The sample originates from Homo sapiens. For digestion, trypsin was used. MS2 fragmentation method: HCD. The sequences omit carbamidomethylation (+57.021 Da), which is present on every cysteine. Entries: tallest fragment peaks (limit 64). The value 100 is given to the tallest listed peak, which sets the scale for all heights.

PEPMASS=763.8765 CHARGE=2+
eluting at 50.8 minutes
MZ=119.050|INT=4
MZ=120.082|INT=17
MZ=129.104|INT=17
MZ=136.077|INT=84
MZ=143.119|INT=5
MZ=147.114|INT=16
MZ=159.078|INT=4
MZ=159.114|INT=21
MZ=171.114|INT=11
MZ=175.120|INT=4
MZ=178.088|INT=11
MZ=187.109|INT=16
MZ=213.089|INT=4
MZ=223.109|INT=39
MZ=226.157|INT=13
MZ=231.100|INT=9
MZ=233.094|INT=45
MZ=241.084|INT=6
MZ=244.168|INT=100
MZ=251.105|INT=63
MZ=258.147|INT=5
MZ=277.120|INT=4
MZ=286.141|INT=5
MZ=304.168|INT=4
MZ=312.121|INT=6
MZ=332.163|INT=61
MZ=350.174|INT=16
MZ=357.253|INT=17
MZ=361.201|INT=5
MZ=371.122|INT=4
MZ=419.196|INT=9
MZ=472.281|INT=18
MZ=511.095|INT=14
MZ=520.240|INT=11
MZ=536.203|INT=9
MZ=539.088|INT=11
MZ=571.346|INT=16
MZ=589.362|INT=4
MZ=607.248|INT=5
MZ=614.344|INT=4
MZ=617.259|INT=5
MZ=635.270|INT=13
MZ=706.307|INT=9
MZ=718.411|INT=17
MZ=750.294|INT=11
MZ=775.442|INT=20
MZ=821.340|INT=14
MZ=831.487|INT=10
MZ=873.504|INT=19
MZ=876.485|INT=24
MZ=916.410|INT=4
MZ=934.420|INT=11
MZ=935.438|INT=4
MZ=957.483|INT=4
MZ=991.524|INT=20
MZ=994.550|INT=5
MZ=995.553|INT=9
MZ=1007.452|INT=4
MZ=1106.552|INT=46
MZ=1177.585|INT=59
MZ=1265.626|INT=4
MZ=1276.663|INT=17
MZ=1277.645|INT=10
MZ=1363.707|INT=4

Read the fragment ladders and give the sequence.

The neutral mass of the precursor (m/z 763.8765, 2+) is 1525.738 Da.

We read the y series from the C-terminus, starting from water plus a proton (19.018):
y1 147.114: +128.096 = K
y2 244.168: +97.054 = P
y3 357.253: +113.085 = L/I
y4 472.281: +115.028 = D
y5 571.346: +99.065 = V
y7 775.442: +204.096 = a gap that may be F + G (this step gives no order)
y8 876.485: +101.043 = T
y9 991.524: +115.039 = D
y10 1106.552: +115.028 = possibly D
y11 1177.585: +71.033 = A
y12 1276.663: +99.078 = V
Final y -> MH+: 250.08 = a gap that may be S + Y (this step gives no order)

b fragments, read from the N-terminus, starting with one proton (1.007):
b2 251.105: +250.098 = a gap that may be S + Y (this step gives no order)
b3 350.174: +99.069 = V

Putting the steps together: <250.098>VA<115.028>DT<204.096>VDLPK. This is not a full sequence. Leu and Ile weigh the same, so both are written L.

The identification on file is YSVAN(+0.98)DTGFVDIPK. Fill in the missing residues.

Gap 250.098 -> YS (250.095)
Gap 115.028 -> N(+0.98) (115.027)
Gap 204.096 -> GF (204.090)
The whole peptide comes to 1525.730 Da, against 1525.738 measured.

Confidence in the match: high
Identified fragments: y2 244.168, Imm-Y 136.077, b2 251.105, b3-H2O 332.163, y11 1177.585, y10 1106.552, b2-H2O 233.094, a2 223.109, y8 876.485, internal SV-CO 159.114, y7 775.442, y9 991.524, y4 472.281, Imm-F 120.082, y12 1276.663, y1-H2O 129.104, y3 357.253, y1 147.114, internal SV 187.109, y5 571.346, b3 350.174, y2-H2O 226.157, internal VA 171.114, internal GFVD 419.196, internal SVA 258.147, internal VAN(+0.98) 286.141, internal VA-CO 143.119, internal TG 159.078, internal GFV 304.168